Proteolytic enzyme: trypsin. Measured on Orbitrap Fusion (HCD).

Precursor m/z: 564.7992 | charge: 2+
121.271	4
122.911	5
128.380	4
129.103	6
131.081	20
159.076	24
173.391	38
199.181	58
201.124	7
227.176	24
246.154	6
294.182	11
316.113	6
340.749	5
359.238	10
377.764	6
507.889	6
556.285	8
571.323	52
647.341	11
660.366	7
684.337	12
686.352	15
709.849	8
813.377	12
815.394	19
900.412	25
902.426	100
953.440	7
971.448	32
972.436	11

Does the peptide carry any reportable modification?
Negative.

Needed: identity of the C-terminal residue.
Arginine, written R.

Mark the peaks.
a2	199.18
internal-LS	201.12
b2	227.18
y2	246.15
y3	359.24
parent-NH3(2+)	556.29
y5	571.32
y6	686.35
y7	815.39
y8	902.43

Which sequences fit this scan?
LLSEDPDLAR
Posterior probability: 99%

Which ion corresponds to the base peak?
The ion y8 accounts for m/z 902.426: the last 8 residues (SEDPDLAR), charge 1+.

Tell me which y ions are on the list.
y2, y3, y5, y6, y7 and y8.

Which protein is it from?
histidine kinase (arlS2, A0A0D8FW11), residues 270 to 279.

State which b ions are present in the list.
b2.